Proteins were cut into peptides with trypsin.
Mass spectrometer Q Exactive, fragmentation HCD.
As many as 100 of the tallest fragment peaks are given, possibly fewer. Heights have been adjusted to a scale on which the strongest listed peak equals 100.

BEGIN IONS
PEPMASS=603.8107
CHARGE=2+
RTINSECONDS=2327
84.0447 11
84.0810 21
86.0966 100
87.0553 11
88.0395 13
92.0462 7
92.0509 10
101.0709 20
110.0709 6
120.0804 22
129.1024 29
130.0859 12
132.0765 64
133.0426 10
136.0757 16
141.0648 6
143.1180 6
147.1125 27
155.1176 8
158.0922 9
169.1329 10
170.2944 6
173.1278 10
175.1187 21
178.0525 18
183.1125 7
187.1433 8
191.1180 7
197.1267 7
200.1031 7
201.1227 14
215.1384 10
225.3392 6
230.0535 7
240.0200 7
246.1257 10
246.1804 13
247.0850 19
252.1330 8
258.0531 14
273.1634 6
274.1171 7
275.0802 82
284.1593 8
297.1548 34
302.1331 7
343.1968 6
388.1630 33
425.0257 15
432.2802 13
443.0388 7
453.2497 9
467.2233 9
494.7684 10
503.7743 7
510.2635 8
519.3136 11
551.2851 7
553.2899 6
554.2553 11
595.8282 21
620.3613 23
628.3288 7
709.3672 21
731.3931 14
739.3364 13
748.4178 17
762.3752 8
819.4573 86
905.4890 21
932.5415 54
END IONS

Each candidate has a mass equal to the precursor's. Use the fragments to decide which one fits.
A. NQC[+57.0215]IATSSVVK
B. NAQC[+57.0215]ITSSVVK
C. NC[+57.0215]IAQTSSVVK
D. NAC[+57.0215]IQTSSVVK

C = NC[+57.0215]IAQTSSVVK. b and y ions with a match: 5 for A, 5 for B, 10 for C and 6 for D.

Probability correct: 99%
Fragment annotation:
immonium Q-NH3	84.0447
immonium K-NH3	84.0810
immonium L/I	86.0966
a1	87.0553
immonium Q	101.0709
y1-H2O	129.1024
y1-NH3	130.0859
immonium C(cam)	133.0426
y1	147.1125
internal AQ	200.1031
y2	246.1804
a2	247.0850
b2-NH3	258.0531
b2	275.0802
b3	388.1630
y4	432.2802
y5	519.3136
y6	620.3613
y7-NH3	731.3931
y7	748.4178
y8	819.4573
y9	932.5415